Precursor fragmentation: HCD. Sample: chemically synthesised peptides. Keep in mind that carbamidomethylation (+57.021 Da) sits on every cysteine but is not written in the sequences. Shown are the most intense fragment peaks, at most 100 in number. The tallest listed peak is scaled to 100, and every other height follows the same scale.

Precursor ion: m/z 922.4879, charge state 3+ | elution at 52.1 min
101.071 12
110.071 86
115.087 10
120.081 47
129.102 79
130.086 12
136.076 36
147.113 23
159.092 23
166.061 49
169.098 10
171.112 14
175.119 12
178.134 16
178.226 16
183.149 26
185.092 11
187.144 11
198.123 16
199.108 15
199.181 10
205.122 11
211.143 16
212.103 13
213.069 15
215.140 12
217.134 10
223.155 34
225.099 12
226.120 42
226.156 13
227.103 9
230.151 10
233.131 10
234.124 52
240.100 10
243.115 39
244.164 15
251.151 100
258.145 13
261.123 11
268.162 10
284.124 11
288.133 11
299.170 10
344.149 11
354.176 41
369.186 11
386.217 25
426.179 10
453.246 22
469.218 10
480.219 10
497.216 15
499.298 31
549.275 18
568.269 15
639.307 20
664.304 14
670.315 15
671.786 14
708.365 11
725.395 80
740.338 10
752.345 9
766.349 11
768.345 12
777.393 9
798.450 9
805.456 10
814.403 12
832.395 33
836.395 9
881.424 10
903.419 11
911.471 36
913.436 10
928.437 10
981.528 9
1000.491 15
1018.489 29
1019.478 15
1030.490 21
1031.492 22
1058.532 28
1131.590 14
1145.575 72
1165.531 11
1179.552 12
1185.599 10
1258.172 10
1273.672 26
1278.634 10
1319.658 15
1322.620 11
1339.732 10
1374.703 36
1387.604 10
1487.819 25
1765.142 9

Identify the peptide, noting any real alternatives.
LHPQQVDAELFLTKSFWPELPNR
Chance of being right: 99%

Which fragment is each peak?
imm(Q) = 101.071, imm(H) = 110.071, imm(F) = 120.081, imm(W) = 159.092, y1 = 175.119, a2 = 223.155, b2 = 251.151, int. PQQ = 354.176, y3-NH3 = 369.186, y3 = 386.217, int. PQQV = 453.246, y4 = 499.298, int. PQQVD = 568.269, int. PQQVDA = 639.307, y6-NH3 = 708.365, y6 = 725.395, y7 = 911.471, b9-H2O = 1000.491, b9 = 1018.489, y8 = 1058.532, b10 = 1131.590, y9 = 1145.575, y21²⁺ = 1258.172, y10 = 1273.672, b11 = 1278.634, y11 = 1374.703, y12 = 1487.819

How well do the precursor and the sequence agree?
The theoretical value, m/z 922.4852, yields a relative error of +3.0 ppm.

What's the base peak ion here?
Peak at m/z 251.151, assigned b2: the first 2 residues (LH), charge 1+.

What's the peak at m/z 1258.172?
The peak at m/z 1258.172 is the ion y21²⁺, which here means the last 21 residues (PQQVDAELFLTKSFWPELPNR), charge 2+.